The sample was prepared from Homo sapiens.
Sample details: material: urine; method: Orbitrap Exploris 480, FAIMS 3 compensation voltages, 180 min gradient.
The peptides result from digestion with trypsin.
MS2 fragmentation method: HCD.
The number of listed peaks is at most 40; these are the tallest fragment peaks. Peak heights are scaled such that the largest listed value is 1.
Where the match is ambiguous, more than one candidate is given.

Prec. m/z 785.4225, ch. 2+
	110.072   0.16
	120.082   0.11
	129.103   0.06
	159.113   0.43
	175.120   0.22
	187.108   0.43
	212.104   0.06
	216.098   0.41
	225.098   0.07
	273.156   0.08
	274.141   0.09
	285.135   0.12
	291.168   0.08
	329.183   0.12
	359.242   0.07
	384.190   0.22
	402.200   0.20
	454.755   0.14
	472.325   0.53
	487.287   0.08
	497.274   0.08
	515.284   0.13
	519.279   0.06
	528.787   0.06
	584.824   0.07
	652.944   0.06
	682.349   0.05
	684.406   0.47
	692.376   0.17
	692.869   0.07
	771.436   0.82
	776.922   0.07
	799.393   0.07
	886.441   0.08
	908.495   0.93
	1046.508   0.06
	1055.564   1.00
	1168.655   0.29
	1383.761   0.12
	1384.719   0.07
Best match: SVSQIFHSPDLAIR - very high, 99%
Chemical formula: C70H112N20O21 | Theoretical neutral mass: 1568.8311 Da | Error: -0.4 ppm | Matched intensity: 91% | Bonds covered: 10 of 13 | Protein: Plasma protease C1 inhibitor (SERPING1, P05155) | Protein positions: 220-233 | Organism: Homo sapiens | Measured neutral mass: 1568.830 Da
Fragment matches:
Imm-H 110.072
Imm-F 120.082
a2 159.113
y1 175.120
b2 187.108
int. SQ 216.098
int. HS 225.098
b3 274.141
int. FH 285.135
int. SQI 329.183
y3 359.242
b4-H2O 384.190
b4 402.200
y8²⁺ 454.755
y4 472.325
a5 487.287
b5-H2O 497.274
b5 515.284
y9-H2O²⁺ 519.279
y10²⁺ 584.824
y6 684.406
y12²⁺ 692.376
y7 771.436
precursor-NH3²⁺ 776.922
b8 886.441
y8 908.495
y9 1055.564
y10 1168.655
y12 1383.761